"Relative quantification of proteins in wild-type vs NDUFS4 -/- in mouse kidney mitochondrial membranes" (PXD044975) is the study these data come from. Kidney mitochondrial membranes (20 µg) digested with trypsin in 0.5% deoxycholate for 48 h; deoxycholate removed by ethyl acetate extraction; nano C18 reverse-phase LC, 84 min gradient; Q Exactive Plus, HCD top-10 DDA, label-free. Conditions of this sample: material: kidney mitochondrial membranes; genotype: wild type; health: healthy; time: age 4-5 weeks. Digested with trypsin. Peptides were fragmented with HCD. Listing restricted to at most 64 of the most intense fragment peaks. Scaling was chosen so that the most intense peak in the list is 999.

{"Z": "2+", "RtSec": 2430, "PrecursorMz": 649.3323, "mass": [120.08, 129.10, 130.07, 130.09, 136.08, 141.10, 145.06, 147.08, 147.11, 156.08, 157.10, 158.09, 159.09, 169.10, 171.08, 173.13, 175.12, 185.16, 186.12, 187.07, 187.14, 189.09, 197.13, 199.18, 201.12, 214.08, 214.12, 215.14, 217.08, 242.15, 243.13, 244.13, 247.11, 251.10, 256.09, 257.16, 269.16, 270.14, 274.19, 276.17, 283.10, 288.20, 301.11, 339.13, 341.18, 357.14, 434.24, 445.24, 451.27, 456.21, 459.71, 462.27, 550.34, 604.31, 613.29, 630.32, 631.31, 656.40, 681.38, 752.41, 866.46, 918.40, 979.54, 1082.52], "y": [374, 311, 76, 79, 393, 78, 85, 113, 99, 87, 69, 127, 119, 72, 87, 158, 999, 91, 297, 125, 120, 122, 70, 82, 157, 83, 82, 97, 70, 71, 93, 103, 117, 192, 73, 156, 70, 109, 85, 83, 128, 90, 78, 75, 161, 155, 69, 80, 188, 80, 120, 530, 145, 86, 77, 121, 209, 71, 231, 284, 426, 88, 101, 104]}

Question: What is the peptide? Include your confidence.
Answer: GSSSLNAMVYIR
P(correct): 0.99

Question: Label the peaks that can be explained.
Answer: 175.12 (y1 +R) | 288.20 (y2 +I) | 451.27 (y3 +Y) | 550.34 (y4 +V) | 681.38 (y5 +M) | 752.41 (y6 +A) | 866.46 (y7 +N) | 979.54 (y8 +L) | 145.06 (b2 +GS) | 158.09 (y1-NH3) | 434.24 (y3-NH3) | 214.08 (b3-H2O) | 301.11 (b4-H2O) | 136.08 (imm(Y))

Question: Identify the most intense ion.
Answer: You are looking at y1 at m/z 175.12, which corresponds to the last residue (R), charge 1+.